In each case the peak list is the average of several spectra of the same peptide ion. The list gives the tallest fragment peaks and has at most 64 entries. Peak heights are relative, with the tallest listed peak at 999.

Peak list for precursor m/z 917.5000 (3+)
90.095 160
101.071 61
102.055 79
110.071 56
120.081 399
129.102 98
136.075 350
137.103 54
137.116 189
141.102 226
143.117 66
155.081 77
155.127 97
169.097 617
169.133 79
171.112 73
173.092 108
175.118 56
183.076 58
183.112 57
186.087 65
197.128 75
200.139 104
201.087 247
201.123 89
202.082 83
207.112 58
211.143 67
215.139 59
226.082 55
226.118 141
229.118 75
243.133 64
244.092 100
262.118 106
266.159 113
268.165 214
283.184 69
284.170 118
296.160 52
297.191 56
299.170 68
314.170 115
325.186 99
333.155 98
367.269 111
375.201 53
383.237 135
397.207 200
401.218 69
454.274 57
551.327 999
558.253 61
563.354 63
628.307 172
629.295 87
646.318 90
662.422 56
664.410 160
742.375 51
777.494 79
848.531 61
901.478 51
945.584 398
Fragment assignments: 551.327 -> y(5), 169.097 -> int PA, 120.081 -> immonium F, 945.584 -> y(9), 136.075 -> immonium Y, 201.087 -> b(2), 141.102 -> int PA-CO, 268.165 -> int PAV, 397.207 -> int PAVE, 137.116 -> y(1)-H2O, 628.307 -> b(6)-H2O, 664.410 -> y(6), 383.237 -> y(3), 284.170 -> y(2), 314.170 -> b(3), 266.159 -> y(2)-H2O, 173.092 -> a(2), 262.118 -> int FN, 244.092 -> int EN, 325.186 -> int NLP, 333.155 -> int FNA, 155.127 -> y(1), 646.318 -> b(6), 201.123 -> int VE-CO, 629.295 -> b(6)-NH3, 202.082 -> int SN, 102.055 -> a(1), 777.494 -> y(7), 229.118 -> int VE, 171.112 -> int AV, 299.170 -> int NAI, 211.143 -> int LP, 143.117 -> int AV-CO, 186.087 -> int NA, 243.133 -> int IE, 563.354 -> int PALLPA, 558.253 -> b(5)-NH3, 848.531 -> y(8), 215.139 -> int IE-CO, 183.076 -> b(2)-H2O, 454.274 -> y(4), 226.082 -> int EN-H2O, 375.201 -> int LFN, 296.160 -> b(3)-H2O, 901.478 -> b(9), 742.375 -> b(7)-NH3
Candidates:
1. EALFNAIAAYASNIENLPALLPAVEK[Label:13C(6)15N(2)] - 99%
Modified residues: a heavy SILAC label on K26; Elemental formula: C120[13C]6H200N28[15N]2O38; Intensity explained: 83%; Cleavages seen: 13 of 25; Protein: Flavohemoprotein (hmp, P24232); Residues: 55-80; Order not fixed by the main ion series: E1-A2, F4-A6, I7-A9, Y10-L17

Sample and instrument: The sample was obtained from Escherichia coli. The experiment used HCD for fragmentation.